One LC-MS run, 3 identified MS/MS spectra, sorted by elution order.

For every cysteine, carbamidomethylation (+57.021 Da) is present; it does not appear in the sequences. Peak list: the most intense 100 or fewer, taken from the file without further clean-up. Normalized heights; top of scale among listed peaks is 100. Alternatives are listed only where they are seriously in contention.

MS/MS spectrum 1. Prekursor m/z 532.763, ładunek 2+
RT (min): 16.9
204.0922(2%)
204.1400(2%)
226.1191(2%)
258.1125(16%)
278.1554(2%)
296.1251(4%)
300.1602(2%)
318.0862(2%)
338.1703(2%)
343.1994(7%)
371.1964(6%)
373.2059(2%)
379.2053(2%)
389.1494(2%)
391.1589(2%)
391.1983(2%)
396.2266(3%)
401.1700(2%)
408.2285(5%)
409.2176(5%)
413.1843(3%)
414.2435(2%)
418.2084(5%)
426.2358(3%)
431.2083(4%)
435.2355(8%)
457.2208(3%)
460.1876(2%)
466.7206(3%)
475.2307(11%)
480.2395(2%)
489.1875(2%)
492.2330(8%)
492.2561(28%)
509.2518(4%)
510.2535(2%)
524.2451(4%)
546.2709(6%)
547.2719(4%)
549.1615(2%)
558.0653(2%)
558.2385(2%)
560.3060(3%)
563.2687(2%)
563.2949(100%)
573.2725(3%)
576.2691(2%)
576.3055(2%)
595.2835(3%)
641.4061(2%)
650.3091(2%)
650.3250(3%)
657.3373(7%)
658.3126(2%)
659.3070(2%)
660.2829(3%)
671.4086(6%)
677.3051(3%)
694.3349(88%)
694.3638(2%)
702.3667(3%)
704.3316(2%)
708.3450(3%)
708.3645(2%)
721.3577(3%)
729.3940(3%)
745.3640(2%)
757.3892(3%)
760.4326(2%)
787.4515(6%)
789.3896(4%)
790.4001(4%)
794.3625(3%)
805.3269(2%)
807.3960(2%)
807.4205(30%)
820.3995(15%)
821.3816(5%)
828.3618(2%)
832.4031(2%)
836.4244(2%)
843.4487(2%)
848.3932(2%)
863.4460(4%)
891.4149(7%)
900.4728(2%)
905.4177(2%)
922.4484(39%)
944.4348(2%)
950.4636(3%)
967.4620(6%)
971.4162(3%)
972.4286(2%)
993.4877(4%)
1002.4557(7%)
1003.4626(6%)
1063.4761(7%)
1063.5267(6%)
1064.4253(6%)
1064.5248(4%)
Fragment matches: 435.2355 = y3 +PYR | 492.2561 = y4 +G | 563.2949 = y5 +A | 694.3349 = y6 +M | 807.4205 = y7 +L | 922.4484 = y8 +D | 993.4877 = y9 +A | 258.1125 = b3 +AAD | 371.1964 = b4 +L | 573.2725 = b6 +MA | 418.2084 = y3-NH3 | 475.2307 = y4-NH3 | 546.2709 = y5-NH3 | 677.3051 = y6-NH3 | 905.4177 = y8-NH3 | 343.1994 = a4 | 524.2451 = parent-NH3++ | 1064.5248 = parent | 226.1191 = int. AGP | 547.2719 = y5-NH3 iso1
Candidates, best first:
* AADLMAGPYR - 99%
Modifications: none
Explained intensity: 59%
Backbone bonds with an ion: 7 of 9
Order taken from the database: P8-R10

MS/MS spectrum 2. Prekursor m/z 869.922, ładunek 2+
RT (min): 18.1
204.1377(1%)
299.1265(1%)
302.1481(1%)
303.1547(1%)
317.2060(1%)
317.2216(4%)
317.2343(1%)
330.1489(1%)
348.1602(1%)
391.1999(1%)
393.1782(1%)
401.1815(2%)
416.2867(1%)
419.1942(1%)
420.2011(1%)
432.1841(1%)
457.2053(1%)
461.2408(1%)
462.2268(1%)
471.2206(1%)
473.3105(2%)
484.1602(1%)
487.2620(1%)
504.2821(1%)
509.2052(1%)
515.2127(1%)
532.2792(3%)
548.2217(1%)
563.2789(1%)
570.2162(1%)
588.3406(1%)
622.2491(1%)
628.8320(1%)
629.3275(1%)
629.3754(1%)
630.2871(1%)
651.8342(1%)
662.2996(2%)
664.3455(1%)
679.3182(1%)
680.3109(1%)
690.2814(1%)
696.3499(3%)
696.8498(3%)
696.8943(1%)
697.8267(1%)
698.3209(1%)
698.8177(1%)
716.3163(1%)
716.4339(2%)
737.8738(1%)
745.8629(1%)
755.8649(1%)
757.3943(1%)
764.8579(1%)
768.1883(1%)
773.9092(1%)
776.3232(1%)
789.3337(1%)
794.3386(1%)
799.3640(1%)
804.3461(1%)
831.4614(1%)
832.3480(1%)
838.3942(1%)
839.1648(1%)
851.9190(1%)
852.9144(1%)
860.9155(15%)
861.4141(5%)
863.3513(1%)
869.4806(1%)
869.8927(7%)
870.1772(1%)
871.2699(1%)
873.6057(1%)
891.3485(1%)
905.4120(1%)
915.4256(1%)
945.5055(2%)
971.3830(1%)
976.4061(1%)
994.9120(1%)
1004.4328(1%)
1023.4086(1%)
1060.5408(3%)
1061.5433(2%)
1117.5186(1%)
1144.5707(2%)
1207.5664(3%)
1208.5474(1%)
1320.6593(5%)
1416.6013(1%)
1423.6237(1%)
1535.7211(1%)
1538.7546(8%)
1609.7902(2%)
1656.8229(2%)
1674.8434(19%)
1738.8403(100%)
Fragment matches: 204.1377 = y2 +GK | 317.2216 = y3 +I | 416.2867 = y4 +V | 473.3105 = y5 +G | 588.3406 = y6 +D | 716.4339 = y7 +K | 831.4614 = y8 +D | 945.5055 = y9 +N | 1060.5408 = y10 +D | 1207.5664 = y11 +M[Oxidation] | 1320.6593 = y12 +L | 696.3499 = y13++ +A | 1538.7546 = y14 +F | 1609.7902 = y15 +A | 348.1602 = b3 +EAF | 419.1942 = b4 +A | 532.2792 = b5 +L | 679.3182 = b6 +M[Oxidation] | 794.3386 = b7 +D | 1023.4086 = b9 +ND | 1535.7211 = b14 | 651.8342 = y12-H2O++ | 664.3455 = y13-CH4SO++ | 330.1489 = b3-H2O | 401.1815 = b4-H2O | 776.3232 = b7-H2O | 891.3485 = b8-NH3 | 391.1999 = a4 | 504.2821 = a5 | 860.9155 = parent-H2O++ | 1738.8403 = parent | 696.8498 = y13++ iso1 | 861.4141 = parent-H2O++ iso1 | 1061.5433 = y10 iso1
Candidates, best first:
* EAFALM[Oxidation]DNDKDGVIGK - 99%
Modifications: oxidation on M6
Explained intensity: 71%
Backbone bonds with an ion: 14 of 15
Order taken from the database: G15-K16

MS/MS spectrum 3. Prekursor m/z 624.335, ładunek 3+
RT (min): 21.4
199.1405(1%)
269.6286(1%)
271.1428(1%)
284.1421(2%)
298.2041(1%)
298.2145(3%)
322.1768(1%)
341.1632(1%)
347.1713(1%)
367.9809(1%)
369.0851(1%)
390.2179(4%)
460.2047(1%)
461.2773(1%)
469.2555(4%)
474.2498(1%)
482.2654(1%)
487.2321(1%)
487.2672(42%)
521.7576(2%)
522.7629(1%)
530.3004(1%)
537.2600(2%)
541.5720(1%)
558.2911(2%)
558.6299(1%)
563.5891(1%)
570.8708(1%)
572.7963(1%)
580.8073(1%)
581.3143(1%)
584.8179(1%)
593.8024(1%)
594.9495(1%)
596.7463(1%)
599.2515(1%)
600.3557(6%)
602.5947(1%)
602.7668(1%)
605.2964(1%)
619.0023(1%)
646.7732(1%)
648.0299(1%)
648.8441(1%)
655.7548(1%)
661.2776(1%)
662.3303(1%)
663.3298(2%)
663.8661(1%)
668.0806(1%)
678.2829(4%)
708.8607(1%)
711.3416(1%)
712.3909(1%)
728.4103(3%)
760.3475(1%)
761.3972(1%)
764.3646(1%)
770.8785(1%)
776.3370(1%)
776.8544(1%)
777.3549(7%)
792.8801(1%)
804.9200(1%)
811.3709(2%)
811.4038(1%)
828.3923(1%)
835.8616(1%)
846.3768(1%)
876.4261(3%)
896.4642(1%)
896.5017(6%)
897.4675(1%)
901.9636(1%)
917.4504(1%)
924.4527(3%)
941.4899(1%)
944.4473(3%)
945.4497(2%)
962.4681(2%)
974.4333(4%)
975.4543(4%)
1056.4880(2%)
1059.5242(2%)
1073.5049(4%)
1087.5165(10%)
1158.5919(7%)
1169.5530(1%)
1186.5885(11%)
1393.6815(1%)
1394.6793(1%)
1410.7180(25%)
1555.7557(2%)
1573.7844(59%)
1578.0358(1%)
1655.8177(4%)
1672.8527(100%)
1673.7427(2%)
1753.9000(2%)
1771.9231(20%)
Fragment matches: 390.2179 = y3 +WGK | 487.2672 = y4 +P | 600.3557 = y5 +I | 728.4103 = y6 +Q | 896.5017 = y8 +PA | 648.8441 = y11++ +ERD | 1410.7180 = y12 +N | 1573.7844 = y13 +Y | 1672.8527 = y14 +V | 1771.9231 = y15 +V | 298.2145 = b3 +VVV | 461.2773 = b4 +Y | 469.2555 = y4-H2O | 1393.6815 = y12-NH3 | 1555.7557 = y13-H2O | 1655.8177 = y14-NH3 | 1753.9000 = y15-H2O | 558.2911 = b5-NH3 | 284.1421 = int. PW | 341.1632 = int. PWG | 1394.6793 = y12-NH3 iso1
Candidates, best first:
* VVVYNERDPAQIPWGK - 99%
Modifications: none
Explained intensity: 70%
Backbone bonds with an ion: 10 of 15
Order taken from the database: E6-D8, P9-A10, W14-K16

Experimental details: The proteins were cleaved with trypsin. Data acquired on timsTOF Pro.